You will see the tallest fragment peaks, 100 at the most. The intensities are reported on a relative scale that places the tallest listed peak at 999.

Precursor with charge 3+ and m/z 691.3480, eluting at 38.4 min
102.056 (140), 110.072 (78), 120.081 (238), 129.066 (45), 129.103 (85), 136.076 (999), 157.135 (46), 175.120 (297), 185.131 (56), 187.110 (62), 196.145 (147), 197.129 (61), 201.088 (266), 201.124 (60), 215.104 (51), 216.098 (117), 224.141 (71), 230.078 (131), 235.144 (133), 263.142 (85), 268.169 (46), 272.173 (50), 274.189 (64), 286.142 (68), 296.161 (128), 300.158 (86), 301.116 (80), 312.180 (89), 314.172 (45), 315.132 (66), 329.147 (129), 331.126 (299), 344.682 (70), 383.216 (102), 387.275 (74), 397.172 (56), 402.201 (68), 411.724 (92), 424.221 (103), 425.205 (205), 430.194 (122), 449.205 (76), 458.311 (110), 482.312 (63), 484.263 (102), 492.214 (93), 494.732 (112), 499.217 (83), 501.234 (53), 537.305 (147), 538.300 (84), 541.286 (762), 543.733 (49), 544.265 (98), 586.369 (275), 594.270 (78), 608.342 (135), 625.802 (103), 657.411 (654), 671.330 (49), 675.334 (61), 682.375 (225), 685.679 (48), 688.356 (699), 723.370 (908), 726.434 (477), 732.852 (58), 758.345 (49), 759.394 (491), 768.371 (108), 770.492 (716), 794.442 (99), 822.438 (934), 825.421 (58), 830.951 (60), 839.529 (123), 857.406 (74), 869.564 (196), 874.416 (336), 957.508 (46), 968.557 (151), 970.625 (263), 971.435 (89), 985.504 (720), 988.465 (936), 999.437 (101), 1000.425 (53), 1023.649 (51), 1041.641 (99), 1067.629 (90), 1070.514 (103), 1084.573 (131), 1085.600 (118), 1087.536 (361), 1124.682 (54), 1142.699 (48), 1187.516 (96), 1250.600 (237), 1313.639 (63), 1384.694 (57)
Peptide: QLAELAD[-18.0106]VYVNDAFGTAHR
Reliability: 0.50
Other candidates: QLAE[-18.0106]LADVYVNDAFGTAHR (0.20); something unlisted (0.30)
Measured neutral mass: 2071.022 Da
Labelled peaks (first sequence): y1 (175.120) | y2 (312.180) | y3 (383.216) | y4 (484.263) | y5 (541.286) | y6 (688.356) | y6 2+ (344.682) | y7 (759.394) | y8 (874.416) | y9 (988.465) | y9 2+ (494.732) | y10 (1087.536) | y10 2+ (544.265) | y11 (1250.600) | y11 2+ (625.802) | y12 2+ (675.334) | b7 (723.370) | b8 (822.438) | b9 (985.504) | b10 (1084.573) | b12 (1313.639) | y6-NH3 (671.330) | y9-NH3 (971.435) | y10-NH3 (1070.514) | b2-H2O (224.141) | b3-NH3 (296.161) | b4-H2O (424.221) | b4-NH3 (425.205) | b5-H2O (537.305) | b6-H2O (608.342) | a8 (794.442) | a9 (957.508) | int. LA-CO (157.135) | int. LA (185.131) | int. AE (201.088) | int. ND (230.078) | int. VY-CO (235.144) | int. VY (263.142) | int. NDA (301.116) | int. LAE (314.172) | int. VND (329.147) | int. YVND (492.214) | E immonium (102.056) | H immonium (110.072) | F immonium (120.081) | Y immonium (136.076)

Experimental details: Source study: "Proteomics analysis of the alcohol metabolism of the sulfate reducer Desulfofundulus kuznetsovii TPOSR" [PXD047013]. Derived from Desulfofundulus sp. TPOSR. Conditions of this sample: strain: TPOSR (DSM 110707); genome: GCF_011393055.1; material: cells; treatment: lactate (20 mM) as electron donor; time: mid-exponential phase. Peptides were generated by digestion with trypsin. Setup: Orbitrap Exploris 480, HCD.